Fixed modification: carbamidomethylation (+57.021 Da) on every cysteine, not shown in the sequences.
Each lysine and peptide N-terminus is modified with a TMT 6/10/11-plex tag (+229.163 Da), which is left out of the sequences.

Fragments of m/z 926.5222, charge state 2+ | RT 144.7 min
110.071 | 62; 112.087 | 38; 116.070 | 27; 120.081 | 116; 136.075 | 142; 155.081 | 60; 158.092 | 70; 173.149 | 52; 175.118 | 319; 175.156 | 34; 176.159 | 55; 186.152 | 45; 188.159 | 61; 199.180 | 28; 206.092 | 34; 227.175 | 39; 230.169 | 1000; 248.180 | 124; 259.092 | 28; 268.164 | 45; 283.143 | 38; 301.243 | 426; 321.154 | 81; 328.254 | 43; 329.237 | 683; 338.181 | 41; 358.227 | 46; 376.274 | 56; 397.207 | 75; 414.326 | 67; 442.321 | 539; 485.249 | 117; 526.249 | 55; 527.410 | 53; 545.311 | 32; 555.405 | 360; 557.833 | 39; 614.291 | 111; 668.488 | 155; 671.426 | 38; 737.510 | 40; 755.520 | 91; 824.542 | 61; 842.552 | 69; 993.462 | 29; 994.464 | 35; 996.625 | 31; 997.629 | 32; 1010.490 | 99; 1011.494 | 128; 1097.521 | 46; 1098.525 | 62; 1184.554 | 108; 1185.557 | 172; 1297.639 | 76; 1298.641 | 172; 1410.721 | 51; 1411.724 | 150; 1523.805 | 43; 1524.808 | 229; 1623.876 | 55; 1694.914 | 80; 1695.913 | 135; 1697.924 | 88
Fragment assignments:
  112.087 imm R-NH3
  120.081 imm F
  136.075 imm Y
  155.081 internal PG
  158.092 y1-NH3
  175.118 y1
  199.180 internal LL-CO
  227.175 internal LL
  230.169 tag ion
  259.092 internal EE
  268.164 internal PGL
  301.243 a1
  321.154 y2-NH3
  329.237 b1
  338.181 y2
  397.207 internal PGLE
  414.326 a2
  442.321 b2
  485.249 y3
  526.249 internal PGLEE
  527.410 a3
  555.405 b3
  614.291 y4
  668.488 b4
  737.510 b5-H2O
  755.520 b5
  824.542 b6-H2O
  842.552 b6
  993.462 y8-NH3
  994.464 y8-NH3 M+1
  996.625 b8
  997.629 b8 M+1
  1010.490 y8
  1097.521 y9
  1098.525 y9 M+1
  1184.554 y10
  1297.639 y11
  1410.721 y12
  1523.805 y13
Suggested sequence: VLLLSSPGLEEFYR
Probability correct: 0.99
Modifications: only the fixed ones
Precursor error: -2.5 ppm
Matched intensity: 73%
Cleavages seen: 11 of 13
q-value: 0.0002

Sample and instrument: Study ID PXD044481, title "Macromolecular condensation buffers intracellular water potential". The sample analysed here came from Mus musculus. Sample details: material: primary lung fibroblasts; tmt channels: control, hypoosmotic, hyperosmotic, low temperature, high temperature (duplicates) mixed in one run. Proteolysis: trypsin. Fragmentation was carried out by HCD, with Q Exactive as the instrument.